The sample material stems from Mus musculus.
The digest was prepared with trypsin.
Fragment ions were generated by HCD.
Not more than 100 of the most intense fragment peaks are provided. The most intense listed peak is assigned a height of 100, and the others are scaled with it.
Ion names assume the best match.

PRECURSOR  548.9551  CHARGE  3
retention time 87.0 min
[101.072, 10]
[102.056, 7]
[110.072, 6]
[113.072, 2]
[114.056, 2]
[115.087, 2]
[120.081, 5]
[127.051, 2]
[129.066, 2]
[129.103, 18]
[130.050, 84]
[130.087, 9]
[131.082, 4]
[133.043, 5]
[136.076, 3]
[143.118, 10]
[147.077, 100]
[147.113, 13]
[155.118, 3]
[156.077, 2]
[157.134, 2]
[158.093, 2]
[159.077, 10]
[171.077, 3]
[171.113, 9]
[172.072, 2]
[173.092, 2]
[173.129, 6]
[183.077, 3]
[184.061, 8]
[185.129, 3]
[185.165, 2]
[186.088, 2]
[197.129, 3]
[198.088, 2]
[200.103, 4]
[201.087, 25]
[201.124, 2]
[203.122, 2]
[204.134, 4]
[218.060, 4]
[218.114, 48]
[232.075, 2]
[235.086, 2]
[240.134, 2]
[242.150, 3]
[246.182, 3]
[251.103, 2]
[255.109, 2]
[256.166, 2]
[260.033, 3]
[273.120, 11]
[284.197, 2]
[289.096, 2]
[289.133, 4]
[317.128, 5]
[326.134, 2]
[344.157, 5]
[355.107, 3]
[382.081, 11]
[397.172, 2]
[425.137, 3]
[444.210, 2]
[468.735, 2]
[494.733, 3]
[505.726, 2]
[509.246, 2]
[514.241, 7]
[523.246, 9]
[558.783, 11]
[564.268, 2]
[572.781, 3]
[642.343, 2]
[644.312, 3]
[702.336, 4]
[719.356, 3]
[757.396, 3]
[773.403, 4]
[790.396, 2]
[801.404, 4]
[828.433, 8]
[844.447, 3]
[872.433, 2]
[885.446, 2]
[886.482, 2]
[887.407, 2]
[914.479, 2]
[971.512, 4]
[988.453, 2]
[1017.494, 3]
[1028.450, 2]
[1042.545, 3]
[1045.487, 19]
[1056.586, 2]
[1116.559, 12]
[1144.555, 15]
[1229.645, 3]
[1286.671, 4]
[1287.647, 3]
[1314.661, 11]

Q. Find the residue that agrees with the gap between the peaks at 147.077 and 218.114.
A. Delta = 71.037; match: alanine (A) (residue mass 71.037).

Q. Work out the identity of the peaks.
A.
mz,ion
147.077,y1 +Q
218.114,y2 +A
159.077,b2 +TG
273.120,b3 +N
344.157,b4 +A
644.312,b7 +GSR
757.396,b8 +L
828.433,b9 +A
494.733,b10^2 +C[+57.0215]
1045.487,b11 +G
523.246,b11^2
1144.555,b12 +V
572.781,b12^2
1314.661,b14 +IG
129.066,y1-H2O
130.050,y1-NH3
200.103,y2-H2O
201.087,y2-NH3
642.343,y13-H2O^2
255.109,b3-H2O
514.241,b11-H2O^2
564.268,b12-NH3^2
131.082,a2
1017.494,a11
1116.559,a12
1286.671,a14
143.118,int IG-CO
157.134,int LA-CO
158.093,int NA-CO
171.113,int IG
172.072,int GN
185.129,int LA
186.088,int NA
218.060,int C[+57.0215]G
232.075,int AC[+57.0215]
242.150,int GIA
284.197,int IGI
289.096,int AC[+57.0215]G
317.128,int C[+57.0215]GV
101.072,immonium Q
133.043,immonium C(cam)

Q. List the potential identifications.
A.
#1 TGNAGSRLAC[+57.0215]GVIGIAQ: high, 99%

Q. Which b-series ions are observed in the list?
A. b2, b3, b4, b7, b8, b9, b10, b11, b12 and b14.